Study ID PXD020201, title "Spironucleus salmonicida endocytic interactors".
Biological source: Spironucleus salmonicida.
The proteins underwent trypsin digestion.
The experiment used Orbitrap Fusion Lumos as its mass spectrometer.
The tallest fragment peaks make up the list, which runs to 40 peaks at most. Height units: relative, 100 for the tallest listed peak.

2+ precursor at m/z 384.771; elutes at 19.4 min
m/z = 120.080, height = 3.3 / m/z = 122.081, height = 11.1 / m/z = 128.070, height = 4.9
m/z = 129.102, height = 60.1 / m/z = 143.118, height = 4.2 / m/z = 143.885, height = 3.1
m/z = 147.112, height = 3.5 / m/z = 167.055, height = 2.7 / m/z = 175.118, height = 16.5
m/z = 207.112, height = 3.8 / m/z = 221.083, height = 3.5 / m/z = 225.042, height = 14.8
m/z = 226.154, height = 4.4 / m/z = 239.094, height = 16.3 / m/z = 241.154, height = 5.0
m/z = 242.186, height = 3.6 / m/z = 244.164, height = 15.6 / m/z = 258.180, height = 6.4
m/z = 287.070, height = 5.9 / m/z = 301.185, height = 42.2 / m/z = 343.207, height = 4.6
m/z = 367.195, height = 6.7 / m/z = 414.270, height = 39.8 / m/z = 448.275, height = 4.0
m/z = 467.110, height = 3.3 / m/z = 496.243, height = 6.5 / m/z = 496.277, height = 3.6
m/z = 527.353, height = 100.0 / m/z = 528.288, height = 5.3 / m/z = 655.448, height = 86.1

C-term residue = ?
Lysine (K)

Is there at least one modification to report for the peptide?
No, nothing to report.

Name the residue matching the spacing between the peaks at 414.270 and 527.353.
Subtraction gives 113.083, which matches the residue mass of leucine or isoleucine (L/I) (113.084).

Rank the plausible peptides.
IKILGPK
How sure: high
Other contenders: none

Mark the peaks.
{"129.102": "y1-H2O", "147.112": "y1", "226.154": "y2-H2O", "242.186": "b2", "244.164": "y2", "301.185": "y3", "414.270": "y4", "527.353": "y5", "655.448": "y6"}

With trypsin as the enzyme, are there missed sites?
The count is 1, after K2.